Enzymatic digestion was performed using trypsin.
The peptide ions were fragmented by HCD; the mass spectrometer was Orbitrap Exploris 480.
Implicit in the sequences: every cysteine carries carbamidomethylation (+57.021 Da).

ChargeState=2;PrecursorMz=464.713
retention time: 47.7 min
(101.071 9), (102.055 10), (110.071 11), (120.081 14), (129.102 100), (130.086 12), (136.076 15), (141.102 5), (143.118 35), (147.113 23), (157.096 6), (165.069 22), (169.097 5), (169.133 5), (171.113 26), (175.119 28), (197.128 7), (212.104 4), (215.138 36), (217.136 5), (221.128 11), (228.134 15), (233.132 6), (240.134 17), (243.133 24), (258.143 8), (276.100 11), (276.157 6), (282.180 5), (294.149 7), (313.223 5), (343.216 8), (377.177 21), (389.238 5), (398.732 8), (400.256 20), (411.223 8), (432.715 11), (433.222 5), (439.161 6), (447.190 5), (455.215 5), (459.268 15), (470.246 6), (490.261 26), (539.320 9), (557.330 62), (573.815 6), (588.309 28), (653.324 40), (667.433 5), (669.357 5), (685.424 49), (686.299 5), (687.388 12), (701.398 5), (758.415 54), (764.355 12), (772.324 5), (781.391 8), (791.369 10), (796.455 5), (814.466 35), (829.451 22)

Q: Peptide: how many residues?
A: A total of 7 residues.

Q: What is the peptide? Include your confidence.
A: M[Oxidation]QYLSDR
Confidence: 0.99

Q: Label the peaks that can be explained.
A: immonium Q at 101.071, immonium Y at 136.076, y1 at 175.119, b2-CH4SO at 212.104, b2 at 276.100, y3 at 377.177, precursor-CH4SO++ at 432.715, b3 at 439.161, y4 at 490.261, y5 at 653.324, y6-NH3 at 764.355
Probable co-eluting peptide: VAGLEGQVR/2 at m/z 464.76, with b2 at 171.113, b3 at 228.134, y4 at 459.268, y5 at 588.309, y7 at 758.415, y8 at 829.451